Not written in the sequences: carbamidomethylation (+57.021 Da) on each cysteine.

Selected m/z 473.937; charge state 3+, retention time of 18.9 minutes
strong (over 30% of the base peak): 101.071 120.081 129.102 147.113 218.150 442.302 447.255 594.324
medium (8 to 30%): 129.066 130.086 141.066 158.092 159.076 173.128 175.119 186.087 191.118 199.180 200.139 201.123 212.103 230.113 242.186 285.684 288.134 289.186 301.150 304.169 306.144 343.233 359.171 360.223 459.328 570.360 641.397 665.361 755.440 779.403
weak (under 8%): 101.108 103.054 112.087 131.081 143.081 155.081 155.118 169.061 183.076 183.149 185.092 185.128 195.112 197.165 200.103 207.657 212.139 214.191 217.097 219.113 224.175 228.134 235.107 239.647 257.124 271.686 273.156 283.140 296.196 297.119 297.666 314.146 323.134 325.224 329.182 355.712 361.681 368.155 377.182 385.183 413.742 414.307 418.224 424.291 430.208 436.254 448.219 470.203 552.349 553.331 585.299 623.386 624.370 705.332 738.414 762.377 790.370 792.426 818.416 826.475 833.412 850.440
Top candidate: KLTVQANAFSAAAK
Confidence in the match: very high
Calculated mass: 1418.7882 Da
Explained intensity: 81%
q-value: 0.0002
Explained peaks: imm Q at 101.071; a1 at 101.108; imm F at 120.081; y1-H2O at 129.102; y1-NH3 at 130.086; internal-SA-CO at 131.081; internal-SA-H2O at 141.066; internal-AA at 143.081; y1 at 147.113; internal-AN-CO at 158.092; internal-SA at 159.076; internal-AN at 186.087; internal-AF-CO at 191.118; internal-QA at 200.103; y2-H2O at 200.139; y2-NH3 at 201.123; internal-SAA-H2O at 212.103; a2 at 214.191; internal-FS-H2O at 217.097; y2 at 218.150; internal-AF at 219.113; b2-H2O at 224.175; internal-VQ at 228.134; internal-SAA at 230.113; internal-FS at 235.107; b2 at 242.186; internal-ANA at 257.124; b5 2+ at 285.684; internal-AFS-H2O at 288.134; y3 at 289.186; y6 2+ at 297.666; internal-SAAA at 301.150; internal-AFS at 306.144; internal-QAN at 314.146; b3-H2O at 325.224; internal-TVQ at 329.182; b3 at 343.233; y4 at 360.223; internal-AFSA at 377.182; internal-QANA at 385.183; b8 2+ at 413.742; a4 at 414.307; b4-H2O at 424.291; b4 at 442.302; y5 at 447.255; b5-H2O at 552.349; b5-NH3 at 553.331; b5 at 570.360; y6 at 594.324; b6-H2O at 623.386; b6-NH3 at 624.370; b6 at 641.397; y7 at 665.361; b7-NH3 at 738.414; b7 at 755.440; y8-NH3 at 762.377; y8 at 779.403; b8 at 826.475; y9-NH3 at 833.412; y9 at 850.440

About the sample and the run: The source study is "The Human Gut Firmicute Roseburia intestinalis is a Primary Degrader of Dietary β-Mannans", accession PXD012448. Sample organism: Roseburia intestinalis L1-82. Experimental condition: strain: L1-82; genome: PRJNA30005; medium: YCFA with 0.5% acetylated galactoglucomannan; time: mid-exponential phase. Digestion: trypsin. Recorded with HCD fragmentation (instrument: Q Exactive).